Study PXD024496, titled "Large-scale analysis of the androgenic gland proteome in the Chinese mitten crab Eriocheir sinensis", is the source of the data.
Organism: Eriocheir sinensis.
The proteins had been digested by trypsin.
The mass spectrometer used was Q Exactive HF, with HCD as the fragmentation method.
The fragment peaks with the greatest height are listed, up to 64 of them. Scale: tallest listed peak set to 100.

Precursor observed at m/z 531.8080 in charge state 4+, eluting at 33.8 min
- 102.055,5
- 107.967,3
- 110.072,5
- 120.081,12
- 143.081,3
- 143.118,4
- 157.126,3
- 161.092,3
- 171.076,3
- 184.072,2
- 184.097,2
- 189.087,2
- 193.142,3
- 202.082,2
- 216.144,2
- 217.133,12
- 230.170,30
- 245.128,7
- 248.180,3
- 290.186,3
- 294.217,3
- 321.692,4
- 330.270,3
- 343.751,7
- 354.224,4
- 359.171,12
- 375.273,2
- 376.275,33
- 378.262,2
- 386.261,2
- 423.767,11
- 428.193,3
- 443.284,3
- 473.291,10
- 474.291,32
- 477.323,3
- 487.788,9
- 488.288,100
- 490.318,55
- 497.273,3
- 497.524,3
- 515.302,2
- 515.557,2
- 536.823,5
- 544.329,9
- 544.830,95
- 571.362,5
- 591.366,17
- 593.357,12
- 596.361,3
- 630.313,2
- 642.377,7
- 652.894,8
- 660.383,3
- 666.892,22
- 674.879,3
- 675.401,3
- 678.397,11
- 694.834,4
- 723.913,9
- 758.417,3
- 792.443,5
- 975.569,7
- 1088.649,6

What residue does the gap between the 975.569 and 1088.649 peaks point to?
Delta = 113.080; match: leucine or isoleucine (L/I) (residue mass 113.084).

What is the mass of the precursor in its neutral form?
With 1.00728 as the proton mass, (m/z − 1.00728) × 4 = 2123.203 Da.

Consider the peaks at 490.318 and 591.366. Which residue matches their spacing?
That is a gap of 101.048, so it matches threonine (T) (residue mass 101.048).

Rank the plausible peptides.
[TMT6plex]-K[TMT6plex]VC[Carbamidomethyl]EIPFNSTNK[TMT6plex] (99%)

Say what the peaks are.
imm(E) = 102.055, imm(F) = 120.081, int(ST-CO) = 161.092, int(ST-H2O) = 171.076, int(NS-H2O) = 184.072, int(ST) = 189.087, int(NS) = 202.082, int(PF-CO) = 217.133, tag ion = 230.170, int(PF) = 245.128, b1++ = 294.217, b2++ = 343.751, int(PFN) = 359.171, y1+ = 376.275, b3++ = 423.767, y2-NH3+ = 473.291, b4++ = 488.288, y2+ = 490.318, b5++ = 544.830, y3+ = 591.366, b6++ = 593.357, y4-H2O+ = 660.383, b7++ = 666.892, y4+ = 678.397, b8++ = 723.913, b9-H2O++ = 758.417, y5+ = 792.443, b4+ = 975.569, b5+ = 1088.649

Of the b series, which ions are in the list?
b1, b2, b3, b4, b5, b6, b7 and b8.

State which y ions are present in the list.
y1, y2, y3, y4 and y5.